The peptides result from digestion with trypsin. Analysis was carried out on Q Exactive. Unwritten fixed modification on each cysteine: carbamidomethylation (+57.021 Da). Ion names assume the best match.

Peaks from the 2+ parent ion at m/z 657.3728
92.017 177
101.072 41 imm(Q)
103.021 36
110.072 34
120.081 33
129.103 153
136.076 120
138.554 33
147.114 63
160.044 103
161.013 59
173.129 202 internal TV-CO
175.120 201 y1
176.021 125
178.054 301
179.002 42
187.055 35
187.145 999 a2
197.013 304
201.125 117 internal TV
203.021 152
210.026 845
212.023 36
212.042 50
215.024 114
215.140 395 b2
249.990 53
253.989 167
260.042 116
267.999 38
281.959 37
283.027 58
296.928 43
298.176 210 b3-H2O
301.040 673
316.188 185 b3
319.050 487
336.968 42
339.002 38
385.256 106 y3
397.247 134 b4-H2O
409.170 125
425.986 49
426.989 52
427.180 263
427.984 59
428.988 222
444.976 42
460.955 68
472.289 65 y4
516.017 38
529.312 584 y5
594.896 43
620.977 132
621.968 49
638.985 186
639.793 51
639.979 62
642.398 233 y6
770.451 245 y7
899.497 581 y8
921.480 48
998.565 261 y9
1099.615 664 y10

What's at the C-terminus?
Arginine (R)

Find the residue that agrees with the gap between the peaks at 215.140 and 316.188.
The residue matching the gap of 101.048 is threonine (T), residue mass 101.048.

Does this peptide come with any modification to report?
No, none to report.

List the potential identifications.
  TITVEQIGSPIR (0.99)

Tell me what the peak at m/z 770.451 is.
The ion observed at m/z 770.451 is y7. It represents the last 7 residues (QIGSPIR), charge 1+.

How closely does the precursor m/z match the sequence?
Taking 657.3748 as the calculated m/z, the error equals -3.1 ppm.